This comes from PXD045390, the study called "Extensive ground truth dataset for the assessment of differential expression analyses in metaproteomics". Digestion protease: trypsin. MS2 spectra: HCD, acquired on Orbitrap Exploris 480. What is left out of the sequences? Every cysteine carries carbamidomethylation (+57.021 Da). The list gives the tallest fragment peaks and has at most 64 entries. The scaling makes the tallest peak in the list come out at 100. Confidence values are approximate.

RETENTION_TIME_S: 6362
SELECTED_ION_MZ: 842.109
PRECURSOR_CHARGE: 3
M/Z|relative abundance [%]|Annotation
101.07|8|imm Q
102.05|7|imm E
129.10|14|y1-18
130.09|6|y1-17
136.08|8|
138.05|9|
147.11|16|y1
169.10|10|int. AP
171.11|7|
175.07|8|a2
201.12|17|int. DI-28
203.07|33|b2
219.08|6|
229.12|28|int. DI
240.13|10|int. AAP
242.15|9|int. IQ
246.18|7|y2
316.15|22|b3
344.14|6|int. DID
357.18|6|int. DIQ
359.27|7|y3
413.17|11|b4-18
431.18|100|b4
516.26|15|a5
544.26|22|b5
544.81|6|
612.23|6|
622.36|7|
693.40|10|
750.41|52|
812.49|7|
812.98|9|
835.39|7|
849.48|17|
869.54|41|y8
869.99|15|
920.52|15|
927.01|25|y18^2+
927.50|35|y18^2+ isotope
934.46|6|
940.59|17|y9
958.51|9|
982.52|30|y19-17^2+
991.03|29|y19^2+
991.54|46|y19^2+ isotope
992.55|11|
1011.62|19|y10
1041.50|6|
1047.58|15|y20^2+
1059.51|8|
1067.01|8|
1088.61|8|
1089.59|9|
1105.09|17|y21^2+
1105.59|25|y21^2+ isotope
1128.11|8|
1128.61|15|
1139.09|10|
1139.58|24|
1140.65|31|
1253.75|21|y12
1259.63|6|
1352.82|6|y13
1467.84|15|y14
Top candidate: SDIDIQDNGVDVIEAAPVKADIVK - 0.99
Chemical formula: C109H182N28O40
Theoretical neutral mass: 2523.3068 Da
Matched intensity: 68%
Bonds covered: 14 of 23
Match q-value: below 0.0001
Measured neutral mass: 2523.305 Da
Apparently also in the isolation window: AM[+15.9949]ENLLQKDPSINVIHTINEPAAVGAYQALK, charge 4, m/z 841.95; its peaks: b2 = 219.08, y6 = 693.40, y7 = 750.41, y8 = 849.48, y9 = 920.52, b9 = 1059.51, y11 = 1088.61